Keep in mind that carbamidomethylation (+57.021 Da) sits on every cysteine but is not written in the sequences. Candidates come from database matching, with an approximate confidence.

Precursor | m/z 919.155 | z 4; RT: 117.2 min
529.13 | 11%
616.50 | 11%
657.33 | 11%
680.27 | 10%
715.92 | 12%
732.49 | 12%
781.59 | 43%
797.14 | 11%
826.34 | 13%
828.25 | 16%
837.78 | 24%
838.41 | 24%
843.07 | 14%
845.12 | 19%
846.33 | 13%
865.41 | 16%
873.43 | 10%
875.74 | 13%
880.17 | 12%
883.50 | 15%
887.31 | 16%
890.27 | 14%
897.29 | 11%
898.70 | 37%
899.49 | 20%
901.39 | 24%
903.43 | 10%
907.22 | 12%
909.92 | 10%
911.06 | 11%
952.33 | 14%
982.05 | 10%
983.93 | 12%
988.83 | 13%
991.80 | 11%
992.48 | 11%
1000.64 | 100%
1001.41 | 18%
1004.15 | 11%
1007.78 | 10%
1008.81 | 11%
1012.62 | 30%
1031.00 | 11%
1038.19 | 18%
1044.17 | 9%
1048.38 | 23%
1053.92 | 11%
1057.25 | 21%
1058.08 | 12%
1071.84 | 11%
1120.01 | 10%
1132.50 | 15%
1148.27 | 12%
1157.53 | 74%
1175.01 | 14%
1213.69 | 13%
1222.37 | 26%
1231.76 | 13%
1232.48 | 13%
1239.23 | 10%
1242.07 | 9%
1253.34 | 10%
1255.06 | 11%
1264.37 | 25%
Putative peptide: VCTPASCGLGEVCGLLPSGQHGCQPVSTAECQAW 90%
Modified residues: only the fixed ones
Molecular formula: C151H237N45O52S5
Theoretical neutral mass: 3672.5888 Da
Matched intensity: 22%
Cleavages seen: 7 of 33
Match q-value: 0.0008
Neutral mass: 3672.591 Da
Fragment ions: y(18)++ 1000.64, b(15)++ 781.59, y(22)++ 1222.37, y(19)++ 1057.25, y(7) 865.41, b(11) 1132.50, y(8) 952.33, b(5) 529.13

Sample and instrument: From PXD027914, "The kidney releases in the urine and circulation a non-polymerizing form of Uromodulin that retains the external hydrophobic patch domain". The biological material was derived from Homo sapiens. The study asks whether a non-polymerizing form of uromodulin that keeps the external hydrophobic patch (THP+EHP) exists in urine and serum. Uromodulin was immunoprecipitated from human urine (after removing polymerizing THP) or from serum and digested with trypsin or chymotrypsin to map its C terminus by LC-MS/MS with different fragmentation modes. Experimental condition: method: Orbitrap Fusion Lumos, chymotrypsin digest, CID. Proteins were digested with chymotrypsin. Ion dissociation was performed by CID. Expect fragment mass errors of up to 0.5 m/z.